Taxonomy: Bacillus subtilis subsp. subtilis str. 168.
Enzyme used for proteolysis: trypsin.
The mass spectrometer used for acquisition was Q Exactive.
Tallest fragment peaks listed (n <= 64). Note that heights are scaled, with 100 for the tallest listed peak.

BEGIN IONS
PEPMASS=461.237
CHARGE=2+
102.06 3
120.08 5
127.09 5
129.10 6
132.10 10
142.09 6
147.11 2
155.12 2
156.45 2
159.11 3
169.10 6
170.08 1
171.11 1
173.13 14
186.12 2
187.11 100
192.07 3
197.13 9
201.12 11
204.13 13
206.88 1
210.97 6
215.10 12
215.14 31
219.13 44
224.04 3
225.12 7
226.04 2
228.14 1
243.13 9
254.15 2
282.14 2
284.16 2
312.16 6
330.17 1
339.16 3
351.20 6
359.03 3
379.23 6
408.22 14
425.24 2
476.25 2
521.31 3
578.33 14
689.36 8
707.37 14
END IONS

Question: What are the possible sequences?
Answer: DVEGIGFGK (99%)

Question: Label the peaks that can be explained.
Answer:
102.06	imm. E
120.08	imm. F
129.10	y1-H2O
147.11	y1
171.11	internal GI
186.12	y2-H2O
187.11	a2
204.13	y2
215.10	b2
228.14	internal GIG
351.20	y3
408.22	y4
521.31	y5
578.33	y6
689.36	y7-H2O
707.37	y7

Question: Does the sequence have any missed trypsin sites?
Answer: There are none.

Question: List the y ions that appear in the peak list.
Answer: y1, y2, y3, y4, y5, y6 and y7.

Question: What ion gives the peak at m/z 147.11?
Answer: Ion: y1. m/z: 147.11. Corresponds to the last residue (K), charge 1+.